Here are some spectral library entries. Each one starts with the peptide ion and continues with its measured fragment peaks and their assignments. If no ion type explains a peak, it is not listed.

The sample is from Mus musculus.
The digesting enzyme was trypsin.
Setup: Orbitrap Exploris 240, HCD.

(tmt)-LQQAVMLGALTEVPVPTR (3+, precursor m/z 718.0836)
169.133; 7 int VP-CO
171.113; 16 int AV
175.119; 12 y(1)
181.097; 19 int PT-H2O
187.144; 8 int LT-CO
197.128; 11 int VP
199.107; 12 int PT
203.103; 3 int TE-CO
213.087; 2 int TE-H2O
215.139; 10 int LT
217.137; 5 int ML-CO
230.170; 13 whole tag
231.097; 6 int TE
242.150; 5 int LGA
245.131; 5 int ML
259.140; 2 y(2)-NH3
296.197; 2 int VPV
302.153; 11 int AVM
326.171; 4 int EVP
343.197; 2 int GALT
343.254; 4 b(1)
356.192; 24 y(3)-NH3
373.219; 20 y(3)
471.312; 9 b(2)
472.287; 3 y(4)
552.314; 4 y(5)-NH3
569.340; 85 y(5)
571.377; 2 a(3)
599.371; 27 b(3)
642.414; 5 a(4)
668.408; 39 y(6)
670.407; 68 b(4)
741.481; 5 a(5)
769.476; 100 b(5)
779.439; 3 y(7)-H2O
797.449; 28 y(7)
872.522; 3 a(6)
898.498; 44 y(8)
900.516; 68 b(6)
905.493; 2 y(17)++
1011.582; 16 y(9)
1013.599; 13 b(7)
1070.622; 16 b(8)
1082.619; 7 y(10)
1113.665; 3 a(9)
1121.634; 3 y(11)-H2O
1139.641; 21 y(11)
1141.657; 18 b(9)
1252.725; 6 y(12)
1383.765; 3 y(13)
Certainty: very high, 99%

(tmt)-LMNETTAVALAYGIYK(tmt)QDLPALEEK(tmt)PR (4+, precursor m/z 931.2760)
136.076; 25 imm Y
157.133; 6 int AL-CO
171.112; 9 int AV
175.119; 10 y(1)
185.128; 8 int AL
230.170; 51 whole tag
272.171; 15 y(2)
315.218; 5 y(3)++
315.258; 7 a(1)
343.254; 18 b(1)
379.739; 8 y(4)++
474.294; 12 b(2)
584.847; 41 y(8)++
588.337; 16 b(3)
601.349; 6 int K(tmt)QD
629.429; 15 y(3)
641.389; 38 y(9)++
717.379; 36 b(4)
739.100; 10 y(15)+++
758.471; 15 y(4)
764.412; 10 int YK(tmt)QD
793.454; 11 y(16)+++
800.416; 11 b(5)-H2O
817.130; 9 y(17)+++
818.427; 24 b(5)
854.826; 11 y(18)+++
878.504; 13 y(19)+++
887.515; 14 y(5)
891.481; 5 a(6)
901.464; 29 b(6)-H2O
919.475; 36 b(6)
941.562; 20 y(12)++
962.518; 5 a(7)
972.499; 9 b(7)-H2O
990.512; 100 b(7)
1000.598; 8 y(6)
1014.580; 5 y(13)-NH3++
1023.093; 37 y(13)++
1071.637; 10 y(7)
1079.635; 15 y(14)++
1089.580; 33 b(8)
1108.145; 62 y(15)++
1151.660; 7 y(8)-NH3
1160.618; 47 b(9)
1168.696; 57 y(8)
1181.166; 6 y(16)-NH3++
1189.673; 75 y(16)++
1216.693; 5 y(17)-NH3++
1221.160; 16 b(18)++
1225.196; 67 y(17)++
1273.707; 15 b(10)
1281.760; 57 y(9)
1317.256; 41 y(19)++
1344.736; 10 b(11)
1352.752; 7 b(21)-H2O++
1366.790; 9 y(20)++
1367.292; 17 y(20)++ isotope
1396.799; 12 y(10)
1524.858; 12 y(11)
Certainty: very high, 99%